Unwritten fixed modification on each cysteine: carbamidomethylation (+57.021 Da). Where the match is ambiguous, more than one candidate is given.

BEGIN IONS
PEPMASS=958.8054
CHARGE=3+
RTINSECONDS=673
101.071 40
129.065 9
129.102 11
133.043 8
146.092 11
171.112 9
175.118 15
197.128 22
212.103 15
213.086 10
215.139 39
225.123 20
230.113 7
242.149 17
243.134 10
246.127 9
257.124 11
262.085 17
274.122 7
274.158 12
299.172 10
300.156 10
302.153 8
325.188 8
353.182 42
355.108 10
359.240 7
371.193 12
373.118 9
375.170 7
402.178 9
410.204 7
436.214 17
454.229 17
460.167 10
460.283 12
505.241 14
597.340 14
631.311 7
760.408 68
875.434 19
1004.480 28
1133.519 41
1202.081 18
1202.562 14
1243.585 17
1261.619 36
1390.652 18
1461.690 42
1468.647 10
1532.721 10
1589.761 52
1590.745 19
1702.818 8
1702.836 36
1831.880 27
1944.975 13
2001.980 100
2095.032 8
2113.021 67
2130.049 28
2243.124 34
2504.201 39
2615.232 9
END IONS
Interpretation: ELQTCLQGLELGAAEKEEDYHTALR
Reliability: confident
Calculated monoisotopic mass: 2873.3865 Da
Error: +2.7 ppm
Intensity explained: 83%
Order taken from the database: E1-L2, A23-L24
Peak labels:
mz,ion
175.118,y1
359.240,y3
460.283,y4
597.340,y5
299.172,y5++
760.408,y6
875.434,y7
1004.480,y8
1133.519,y9
1261.619,y10
631.311,y10++
1390.652,y11
1461.690,y12
1532.721,y13
1589.761,y14
1702.836,y15
1831.880,y16
1944.975,y17
2001.980,y18
2130.049,y19
2243.124,y20
1202.081,y21++
2504.201,y22
243.134,b2
371.193,b3
1243.585,y10-H2O
2113.021,y19-NH3
2615.232,y23-NH3
225.123,b2-H2O
353.182,b3-H2O
454.229,b4-H2O
215.139,a2
129.065,internal-GA
171.112,internal-GL
212.103,internal-QT-H2O
230.113,internal-QT
242.149,internal-LQ
246.127,internal-CL-CO
262.085,internal-TC
274.122,internal-CL
300.156,internal-GLE
375.170,internal-TCL
402.178,internal-CLQ
101.071,imm Q
133.043,imm C(cam)

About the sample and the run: The sample: material: cells. The protein sample was treated with trypsin for digestion. Acquired on Orbitrap Fusion Lumos.